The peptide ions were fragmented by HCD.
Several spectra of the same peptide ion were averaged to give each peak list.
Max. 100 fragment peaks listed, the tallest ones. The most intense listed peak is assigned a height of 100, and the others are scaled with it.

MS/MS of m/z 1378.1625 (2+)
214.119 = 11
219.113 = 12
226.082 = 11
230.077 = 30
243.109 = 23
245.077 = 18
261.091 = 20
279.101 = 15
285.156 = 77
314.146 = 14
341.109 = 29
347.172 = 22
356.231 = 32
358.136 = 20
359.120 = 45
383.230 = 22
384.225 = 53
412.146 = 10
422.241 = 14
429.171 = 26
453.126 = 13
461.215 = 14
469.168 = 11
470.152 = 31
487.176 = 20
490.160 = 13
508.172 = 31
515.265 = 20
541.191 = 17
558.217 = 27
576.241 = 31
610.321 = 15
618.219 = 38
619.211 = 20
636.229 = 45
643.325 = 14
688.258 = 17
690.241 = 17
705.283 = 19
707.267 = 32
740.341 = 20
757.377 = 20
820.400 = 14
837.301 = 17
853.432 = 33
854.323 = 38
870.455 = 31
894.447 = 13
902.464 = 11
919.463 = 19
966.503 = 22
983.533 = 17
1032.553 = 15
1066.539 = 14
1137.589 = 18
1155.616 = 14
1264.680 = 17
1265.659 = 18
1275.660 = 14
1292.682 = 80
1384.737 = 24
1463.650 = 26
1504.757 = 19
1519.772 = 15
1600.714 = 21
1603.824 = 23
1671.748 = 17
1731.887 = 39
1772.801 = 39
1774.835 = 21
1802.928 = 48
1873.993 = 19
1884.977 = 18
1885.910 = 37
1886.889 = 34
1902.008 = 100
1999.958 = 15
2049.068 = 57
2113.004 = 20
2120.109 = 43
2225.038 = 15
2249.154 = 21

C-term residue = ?
It is methionine (M).

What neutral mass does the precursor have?
That works out to 2754.310 Da: (m/z − 1.00728) × 2.

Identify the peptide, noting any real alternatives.
GLNVMQNLLTAHPDVQAVFAQNDEM
Assignment confidence: almost certain, 99%

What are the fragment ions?
214.119 internal NV, 219.113 internal FA, 230.077 internal ND, 243.109 internal QN, 245.077 internal DE, 261.091 y2-H2O, 279.101 y2, 285.156 b3, 314.146 internal AQN, 341.109 internal NDE-H2O, 347.172 internal FAQ, 356.231 a4, 358.136 internal QND, 359.120 internal NDE, 384.225 b4, 429.171 internal AQND, 461.215 internal FAQN, 487.176 internal QNDE, 490.160 y4-H2O, 508.172 y4, 515.265 b5, 610.321 internal PDVQAV, 618.219 y5-H2O, 619.211 y5-NH3, 636.229 y5, 643.325 b6, 690.241 y6-NH3, 707.267 y6, 740.341 b7-NH3, 757.377 b7, 837.301 y7-NH3, 853.432 b8-NH3, 854.323 y7, 870.455 b8, 966.503 b9-NH3, 983.533 b9, 1155.616 b11, 1264.680 a12, 1275.660 b12-NH3, 1292.682 b12, 1463.650 y13, 1504.757 b14, 1600.714 y14, 1603.824 b15, 1671.748 y15, 1731.887 b16, 1772.801 y16, 1802.928 b17, 1873.993 a18, 1884.977 b18-NH3, 1902.008 b18, 2049.068 b19, 2113.004 y19, 2120.109 b20

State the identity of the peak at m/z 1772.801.
Peak at m/z 1772.801, assigned y16: the last 16 residues (TAHPDVQAVFAQNDEM), charge 1+.

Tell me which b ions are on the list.
b3, b4, b5, b6, b7, b8, b9, b11, b12, b14, b15, b16, b17, b18, b19 and b20.